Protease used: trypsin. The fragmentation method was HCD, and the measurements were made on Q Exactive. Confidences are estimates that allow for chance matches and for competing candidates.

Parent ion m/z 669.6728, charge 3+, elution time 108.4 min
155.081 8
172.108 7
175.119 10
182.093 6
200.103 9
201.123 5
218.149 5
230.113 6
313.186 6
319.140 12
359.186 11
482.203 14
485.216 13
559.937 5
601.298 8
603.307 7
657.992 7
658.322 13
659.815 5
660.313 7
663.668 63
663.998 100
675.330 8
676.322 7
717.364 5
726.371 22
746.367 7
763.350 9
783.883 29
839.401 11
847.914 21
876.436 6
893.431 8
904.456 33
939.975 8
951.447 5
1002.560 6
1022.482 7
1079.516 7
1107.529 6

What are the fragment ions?
172.108 [a2]; 175.119 [y1]; 182.093 [b2-H2O]; 200.103 [b2]; 313.186 [b3]; 359.186 [y5^2]; 601.298 [y9^2]; 603.307 [y14^3]; 663.668 [precursor-H2O^3]; 663.998 [precursor-NH3^3]; 717.364 [y5]; 726.371 [y11^2]; 783.883 [y12^2]; 839.401 [y13-NH3^2]; 847.914 [y13^2]; 904.456 [y14^2]; 939.975 [y15^2]

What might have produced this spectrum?
QALQDLHQQLDEEQRR
Match probability: 99%